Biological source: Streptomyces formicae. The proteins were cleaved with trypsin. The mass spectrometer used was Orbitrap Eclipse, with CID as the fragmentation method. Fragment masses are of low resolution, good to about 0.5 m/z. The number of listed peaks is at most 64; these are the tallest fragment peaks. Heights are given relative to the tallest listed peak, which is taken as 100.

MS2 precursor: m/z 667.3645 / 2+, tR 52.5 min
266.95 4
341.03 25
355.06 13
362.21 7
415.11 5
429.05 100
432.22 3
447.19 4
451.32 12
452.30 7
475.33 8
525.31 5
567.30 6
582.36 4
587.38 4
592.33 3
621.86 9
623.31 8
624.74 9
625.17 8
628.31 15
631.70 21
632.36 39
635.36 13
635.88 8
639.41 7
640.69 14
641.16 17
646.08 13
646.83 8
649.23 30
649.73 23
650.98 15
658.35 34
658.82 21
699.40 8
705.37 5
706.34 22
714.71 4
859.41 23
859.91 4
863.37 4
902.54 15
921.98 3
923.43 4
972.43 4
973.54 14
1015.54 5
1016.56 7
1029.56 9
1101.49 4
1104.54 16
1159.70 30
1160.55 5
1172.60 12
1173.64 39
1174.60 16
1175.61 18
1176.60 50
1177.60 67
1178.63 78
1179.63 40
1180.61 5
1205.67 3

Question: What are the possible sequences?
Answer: (+304.21)-GLC(+57.02)APVAGER [99%]

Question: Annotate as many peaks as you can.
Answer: 362.21 -> b1, 415.11 -> y4-NH3, 432.22 -> y4, 447.19 -> a2, 475.33 -> b2, 628.31 -> y6, 635.36 -> b3, 658.35 -> precursor-H2O++, 699.40 -> y7, 706.34 -> b4, 859.41 -> y8, 902.54 -> b6, 972.43 -> y9, 973.54 -> b7, 1159.70 -> b9, 1160.55 -> b9 isotope

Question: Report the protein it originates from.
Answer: AAA+ ATPase domain-containing protein (KY5_6468c, A0A291QJ01), residues 102 to 111.

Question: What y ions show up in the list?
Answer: y4, y6, y7, y8 and y9.

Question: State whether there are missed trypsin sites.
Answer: Count: 0.

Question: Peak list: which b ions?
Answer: b1, b2, b3, b4, b6, b7 and b9.